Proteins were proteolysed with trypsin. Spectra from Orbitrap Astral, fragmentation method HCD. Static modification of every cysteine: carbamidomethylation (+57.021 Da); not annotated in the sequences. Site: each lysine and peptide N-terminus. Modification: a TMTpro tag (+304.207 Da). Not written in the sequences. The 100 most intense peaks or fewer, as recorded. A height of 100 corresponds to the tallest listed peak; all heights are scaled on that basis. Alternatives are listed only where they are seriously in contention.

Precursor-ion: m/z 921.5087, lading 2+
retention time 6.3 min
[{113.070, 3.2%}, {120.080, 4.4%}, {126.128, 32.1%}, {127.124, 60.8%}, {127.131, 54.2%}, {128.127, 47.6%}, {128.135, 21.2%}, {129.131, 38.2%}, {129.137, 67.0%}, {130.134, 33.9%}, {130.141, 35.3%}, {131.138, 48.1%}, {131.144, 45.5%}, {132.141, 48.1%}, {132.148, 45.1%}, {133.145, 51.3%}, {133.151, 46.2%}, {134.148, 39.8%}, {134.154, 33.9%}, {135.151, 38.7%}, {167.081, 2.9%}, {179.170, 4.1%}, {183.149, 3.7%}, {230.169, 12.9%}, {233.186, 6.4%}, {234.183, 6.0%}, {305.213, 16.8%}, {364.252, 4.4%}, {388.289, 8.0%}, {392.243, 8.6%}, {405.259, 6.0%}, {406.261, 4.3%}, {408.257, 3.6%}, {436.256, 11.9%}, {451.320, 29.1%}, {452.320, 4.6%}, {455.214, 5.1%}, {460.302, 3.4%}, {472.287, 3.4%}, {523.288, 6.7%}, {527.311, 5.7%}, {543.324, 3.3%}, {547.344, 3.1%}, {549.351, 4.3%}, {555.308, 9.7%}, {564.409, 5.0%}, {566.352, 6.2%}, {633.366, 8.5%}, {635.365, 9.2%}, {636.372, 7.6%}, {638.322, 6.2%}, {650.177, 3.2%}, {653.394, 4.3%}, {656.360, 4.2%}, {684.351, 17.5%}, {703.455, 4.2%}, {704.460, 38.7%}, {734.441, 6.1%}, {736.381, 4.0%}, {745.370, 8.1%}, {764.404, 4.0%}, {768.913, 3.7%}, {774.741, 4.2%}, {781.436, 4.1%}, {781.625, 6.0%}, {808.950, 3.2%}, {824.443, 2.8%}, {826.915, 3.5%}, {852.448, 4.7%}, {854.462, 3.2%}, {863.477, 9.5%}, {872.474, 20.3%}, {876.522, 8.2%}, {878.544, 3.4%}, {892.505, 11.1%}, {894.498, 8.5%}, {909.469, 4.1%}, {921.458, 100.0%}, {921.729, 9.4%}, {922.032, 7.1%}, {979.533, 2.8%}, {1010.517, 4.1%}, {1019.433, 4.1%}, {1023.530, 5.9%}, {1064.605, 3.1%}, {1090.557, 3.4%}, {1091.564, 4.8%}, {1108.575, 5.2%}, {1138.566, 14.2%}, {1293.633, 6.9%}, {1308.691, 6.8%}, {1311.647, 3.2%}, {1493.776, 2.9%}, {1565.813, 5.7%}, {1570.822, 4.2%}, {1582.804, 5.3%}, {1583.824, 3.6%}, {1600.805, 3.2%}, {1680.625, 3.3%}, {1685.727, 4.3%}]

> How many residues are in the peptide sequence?
Length: 11 residues.

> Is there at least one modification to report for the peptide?
None.

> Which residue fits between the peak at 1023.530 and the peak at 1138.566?
They sit 115.036 apart, and that matches aspartate (D) (residue mass 115.027).

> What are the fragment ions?
y1 +K: 451.320
y4 +PGV: 704.460
b1 +S: 392.243
b2 +Y: 555.308
b3 +E: 684.351
b5 +PL: 894.498
b6 +E: 1023.530
b7 +D: 1138.566
a1: 364.252
a2: 527.311
a3: 656.360
int. PLED: 455.214
intact tag: 305.213
tag reporter: 126.128
tag reporter: 127.124
tag reporter: 127.131
tag reporter: 128.127
tag reporter: 128.135
tag reporter: 129.131
tag reporter: 129.137
tag reporter: 130.134
tag reporter: 130.141
tag reporter: 131.138
tag reporter: 131.144
tag reporter: 132.141
tag reporter: 132.148
tag reporter: 133.145
tag reporter: 133.151
tag reporter: 134.148
tag reporter: 134.154
tag reporter: 135.151
y1 iso1: 452.320

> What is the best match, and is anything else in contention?
SYEPLEDPGVK (99%)

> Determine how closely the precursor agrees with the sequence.
Computed m/z 921.5107, giving -2.1 ppm error.

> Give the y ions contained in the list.
y1 and y4.

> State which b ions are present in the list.
b1, b2, b3, b5, b6 and b7.